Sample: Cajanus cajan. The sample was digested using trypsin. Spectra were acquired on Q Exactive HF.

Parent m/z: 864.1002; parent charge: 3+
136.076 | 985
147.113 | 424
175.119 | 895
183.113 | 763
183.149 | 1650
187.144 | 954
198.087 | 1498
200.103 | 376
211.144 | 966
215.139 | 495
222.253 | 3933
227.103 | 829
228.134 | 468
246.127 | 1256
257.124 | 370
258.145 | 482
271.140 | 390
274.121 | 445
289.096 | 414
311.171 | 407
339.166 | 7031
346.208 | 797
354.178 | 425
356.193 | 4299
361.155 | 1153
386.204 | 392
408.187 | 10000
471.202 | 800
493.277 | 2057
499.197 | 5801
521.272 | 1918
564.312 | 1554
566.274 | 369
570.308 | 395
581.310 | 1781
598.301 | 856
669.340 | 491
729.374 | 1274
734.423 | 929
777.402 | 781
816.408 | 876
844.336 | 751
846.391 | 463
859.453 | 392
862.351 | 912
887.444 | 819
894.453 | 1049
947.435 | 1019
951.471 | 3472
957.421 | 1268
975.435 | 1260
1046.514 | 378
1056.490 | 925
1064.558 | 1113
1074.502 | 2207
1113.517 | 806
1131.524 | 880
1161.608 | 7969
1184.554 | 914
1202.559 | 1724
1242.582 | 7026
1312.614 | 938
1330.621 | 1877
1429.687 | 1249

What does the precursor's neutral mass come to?
With 1.00728 as the proton mass, (m/z − 1.00728) × 3 = 2589.279 Da.

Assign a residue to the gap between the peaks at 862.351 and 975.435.
The gap amounts to 113.084; the matching residue is leucine or isoleucine (L/I) at residue mass 113.084.

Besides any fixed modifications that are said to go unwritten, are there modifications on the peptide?
Yes. What should be reported: carbamidomethylation on C19.

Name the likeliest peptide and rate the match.
1. EGGFYGGHGIVGAQVPLGC(+57.02)GLAFAQK - 99%

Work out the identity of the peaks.
136.076 is imm. Y, 147.113 is y1, 228.134 is internal VGA, 257.124 is internal GAQ, 258.145 is y2-NH3, 346.208 is y3, 356.193 is internal VGAQ, 493.277 is y4, 564.312 is y5, 581.310 is y11 2+, 598.301 is internal PLGC(+57.02)GL, 734.423 is y7, 844.336 is b9-H2O, 862.351 is b9, 894.453 is y8, 947.435 is a10, 951.471 is y9, 957.421 is b10-H2O, 975.435 is b10, 1046.514 is a11, 1056.490 is b11-H2O, 1064.558 is y10, 1074.502 is b11, 1113.517 is b12-H2O, 1131.524 is b12, 1161.608 is y11, 1184.554 is b13-H2O, 1202.559 is b13, 1312.614 is b14-H2O, 1330.621 is b14, 1429.687 is b15

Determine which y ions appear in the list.
y1, y3, y4, y5, y7, y8, y9, y10 and y11.